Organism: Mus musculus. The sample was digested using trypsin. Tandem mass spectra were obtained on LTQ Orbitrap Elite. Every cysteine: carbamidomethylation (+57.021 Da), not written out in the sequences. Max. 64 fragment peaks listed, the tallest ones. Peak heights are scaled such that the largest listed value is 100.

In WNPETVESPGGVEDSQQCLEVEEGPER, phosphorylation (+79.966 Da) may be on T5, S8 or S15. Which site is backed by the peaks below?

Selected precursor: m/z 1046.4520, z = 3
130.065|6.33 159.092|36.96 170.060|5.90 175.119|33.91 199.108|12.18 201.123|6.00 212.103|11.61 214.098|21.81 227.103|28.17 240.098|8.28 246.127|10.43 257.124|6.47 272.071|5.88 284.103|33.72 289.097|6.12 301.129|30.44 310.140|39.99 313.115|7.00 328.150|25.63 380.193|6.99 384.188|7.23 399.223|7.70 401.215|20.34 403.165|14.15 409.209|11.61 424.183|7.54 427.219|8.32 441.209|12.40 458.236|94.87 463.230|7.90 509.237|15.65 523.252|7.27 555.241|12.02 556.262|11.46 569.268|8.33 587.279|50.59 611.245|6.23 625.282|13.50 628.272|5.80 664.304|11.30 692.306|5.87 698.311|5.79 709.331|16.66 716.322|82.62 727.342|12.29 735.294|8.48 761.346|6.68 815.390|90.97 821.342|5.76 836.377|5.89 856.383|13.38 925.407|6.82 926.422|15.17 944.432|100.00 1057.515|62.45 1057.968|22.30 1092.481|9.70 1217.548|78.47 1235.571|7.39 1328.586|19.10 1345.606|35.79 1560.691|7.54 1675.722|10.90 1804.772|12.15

It is S8, and not T5, that fits b5 at 628.272, b6 at 727.342 and b7 at 856.383. S8 fits y19²⁺ at 1057.968, y14 at 1675.722 and y15 at 1804.772; the alternative, S15, fails to. S8 is the site: WNPETVES[Phospho]PGGVEDSQQCLEVEEGPER.

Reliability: 90%
Ions assigned: immonium W at 159.092; y1 at 175.119; int. PE-CO at 199.108; int. TV at 201.123; int. NP at 212.103; int. PE at 227.103; int. QQ at 257.124; b2-NH3 at 284.103; int. QC at 289.097; b2 at 301.129; int. PET-H2O at 310.140; int. PET at 328.150; y3-NH3 at 384.188; y3 at 401.215; int. CLE at 403.165; int. PETV at 427.219; y4-NH3 at 441.209; y4 at 458.236; int. PGGVED at 555.241; int. PETVE at 556.262; y5-H2O at 569.268; y5 at 587.279; b5-NH3 at 611.245; b5 at 628.272; y11-H2O²⁺ at 664.304; y6-H2O at 698.311; b6-H2O at 709.331; y6 at 716.322; b6 at 727.342; y7 at 815.390; b7 at 856.383; b8-H3PO4 at 925.407; y8-H2O at 926.422; y8 at 944.432; y9 at 1057.515; y19²⁺ at 1057.968; y20-H3PO4²⁺ at 1092.481; y10 at 1217.548; b12-H3PO4 at 1235.571; y11-NH3 at 1328.586; y11 at 1345.606; y13 at 1560.691; y14 at 1675.722; y15 at 1804.772